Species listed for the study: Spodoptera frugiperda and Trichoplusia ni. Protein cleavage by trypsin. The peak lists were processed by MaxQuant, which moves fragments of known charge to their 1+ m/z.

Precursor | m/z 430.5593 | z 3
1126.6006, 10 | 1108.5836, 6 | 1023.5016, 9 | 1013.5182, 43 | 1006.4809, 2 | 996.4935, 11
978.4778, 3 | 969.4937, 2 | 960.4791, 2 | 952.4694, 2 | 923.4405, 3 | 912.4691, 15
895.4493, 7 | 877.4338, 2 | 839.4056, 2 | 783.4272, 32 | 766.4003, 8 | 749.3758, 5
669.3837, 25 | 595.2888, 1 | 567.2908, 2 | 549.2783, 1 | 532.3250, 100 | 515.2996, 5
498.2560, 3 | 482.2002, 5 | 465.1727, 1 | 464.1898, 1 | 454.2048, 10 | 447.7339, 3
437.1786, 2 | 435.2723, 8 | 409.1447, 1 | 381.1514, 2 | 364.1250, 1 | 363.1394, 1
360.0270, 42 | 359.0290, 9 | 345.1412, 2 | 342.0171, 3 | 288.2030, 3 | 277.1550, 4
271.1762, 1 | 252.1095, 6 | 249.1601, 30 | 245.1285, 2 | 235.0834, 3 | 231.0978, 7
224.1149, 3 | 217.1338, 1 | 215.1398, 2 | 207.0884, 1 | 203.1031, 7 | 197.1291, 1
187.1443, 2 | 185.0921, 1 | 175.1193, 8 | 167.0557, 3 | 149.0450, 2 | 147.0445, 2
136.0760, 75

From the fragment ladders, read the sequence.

The precursor appears at m/z 430.5593 with charge 3+; its neutral mass is 1288.656 Da.

Reading from the C-terminal end, the y series starts at water plus a proton (19.018):
y1 175.1193: +156.1015 = R
y2 288.2030: +113.0837 = L/I
y3 435.2723: +147.0693 = F
y4 532.3250: +97.0527 = P
y5 669.3837: +137.0587 = H
y6 783.4272: +114.0435 = N
y7 912.4691: +129.0419 = E
y8 1013.5182: +101.0491 = T
y9 1126.6006: +113.0824 = L/I
From the final y ion to the full peptide (MH+): 163.06 = Y

With a calculated mass of 1288.656 Da, YLTENHPFLR is the matched peptide. Note that the steps do not separate L from I.

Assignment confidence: 99%
Ions assigned: 136.0760 -> Imm-Y, 175.1193 -> y1, 187.1443 -> LT-CO internal, 197.1291 -> LT-H2O internal, 203.1031 -> TE-CO internal, 215.1398 -> LT internal, 217.1338 -> PF-CO internal, 224.1149 -> NH-CO internal, 231.0978 -> TE internal, 245.1285 -> PF internal, 249.1601 -> a2, 252.1095 -> NH internal, 271.1762 -> y2-NH3, 277.1550 -> b2, 288.2030 -> y2, 345.1412 -> TEN internal, 363.1394 -> ENH-H2O internal, 381.1514 -> ENH internal, 435.2723 -> y3, 447.7339 -> y7-H2O(2+), 482.2002 -> TENH internal, 498.2560 -> y8-H2O(2+), 515.2996 -> y4-NH3, 532.3250 -> y4, 549.2783 -> b9-H2O(2+), 669.3837 -> y5, 766.4003 -> y6-NH3, 783.4272 -> y6, 895.4493 -> y7-NH3, 912.4691 -> y7, 996.4935 -> y8-NH3, 1013.5182 -> y8, 1108.5836 -> y9-H2O, 1126.6006 -> y9